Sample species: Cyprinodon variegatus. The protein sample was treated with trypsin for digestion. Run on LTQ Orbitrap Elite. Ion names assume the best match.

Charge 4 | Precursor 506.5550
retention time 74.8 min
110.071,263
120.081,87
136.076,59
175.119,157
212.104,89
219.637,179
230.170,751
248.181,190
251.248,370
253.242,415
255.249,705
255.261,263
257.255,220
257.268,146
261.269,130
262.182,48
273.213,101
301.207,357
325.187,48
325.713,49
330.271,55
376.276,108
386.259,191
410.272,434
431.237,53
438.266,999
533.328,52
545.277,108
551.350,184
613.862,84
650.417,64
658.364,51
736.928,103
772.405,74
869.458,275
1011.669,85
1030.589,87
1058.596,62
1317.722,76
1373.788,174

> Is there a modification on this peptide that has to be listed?
Yes, it has a TMT 6/10/11-plex tag on the N-terminus and a TMT 6/10/11-plex tag on K6.

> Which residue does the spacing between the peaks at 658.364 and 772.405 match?
A difference of 114.041 is observed; it matches asparagine (N), residue mass 114.043.

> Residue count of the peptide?
The peptide has 13 residues.

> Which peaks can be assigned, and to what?
- y(1), 175.119
- y(3), 431.237
- y(4), 545.277
- y(5), 658.364
- y(6), 772.405
- y(7), 869.458
- y(8)(2+), 613.862
- y(9), 1373.788
- y(10)(2+), 736.928
- b(1), 301.207
- b(2), 438.266
- b(2)(2+), 219.637
- b(3), 551.350
- b(4), 650.417
- b(4)(2+), 325.713
- a(1), 273.213
- a(2), 410.272
- int(PN), 212.104
- int(PNI), 325.187
- H immonium, 110.071
- F immonium, 120.081
- tag ion, 230.170

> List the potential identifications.
[TMT6plex]-AHIVFK[TMT6plex]PNINQQR, probability 99%